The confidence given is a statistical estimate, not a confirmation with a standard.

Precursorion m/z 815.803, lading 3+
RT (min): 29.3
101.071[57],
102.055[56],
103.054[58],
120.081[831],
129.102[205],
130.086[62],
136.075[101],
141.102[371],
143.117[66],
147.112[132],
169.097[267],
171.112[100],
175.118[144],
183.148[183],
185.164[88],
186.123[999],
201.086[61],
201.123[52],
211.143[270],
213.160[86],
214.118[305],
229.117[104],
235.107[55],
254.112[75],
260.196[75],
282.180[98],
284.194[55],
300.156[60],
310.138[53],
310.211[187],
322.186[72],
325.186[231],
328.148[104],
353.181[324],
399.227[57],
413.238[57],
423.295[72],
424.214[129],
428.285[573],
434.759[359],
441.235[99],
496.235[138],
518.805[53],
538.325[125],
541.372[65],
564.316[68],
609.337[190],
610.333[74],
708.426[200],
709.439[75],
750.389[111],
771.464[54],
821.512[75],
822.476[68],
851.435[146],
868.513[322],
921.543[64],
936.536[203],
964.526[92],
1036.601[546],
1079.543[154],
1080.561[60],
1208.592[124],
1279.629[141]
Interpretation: [Carbamidomethyl]-GVPLVLDAVIDFLPAPTEIPAIK (0.30) / another sequence or form (0.70)
Annotated peaks: 147.112 -> y1, 260.196 -> y2, 428.285 -> y4, 541.372 -> y5, 771.464 -> y7, 868.513 -> y8, 434.759 -> y8^2+, 1036.601 -> y10, 518.805 -> y10^2+, 214.118 -> b2, 822.476 -> b8, 921.543 -> b9, 129.102 -> y1-18, 130.086 -> y1-17, 186.123 -> a2, 141.102 -> int(PA-28), 143.117 -> int(AV-28), 169.097 -> int(PA), 171.112 -> int(AV), 183.148 -> int(PL-28), 185.164 -> int(LV-28), 201.123 -> int(LD-28), 211.143 -> int(PL), 213.160 -> int(LV), 229.117 -> int(LD), 282.180 -> int(LPA), 284.194 -> int(AVI), 300.156 -> int(LDA), 310.138 -> int(PTE-18), 310.211 -> int(VPL), 328.148 -> int(PTE), 423.295 -> int(PLVL), 441.235 -> int(PTEI), 538.325 -> int(PLVLD), 102.055 -> E immonium, 120.081 -> F immonium

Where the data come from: Enzyme used for proteolysis: trypsin. The measurements used Q Exactive HF as the mass spectrometer and HCD for fragmentation.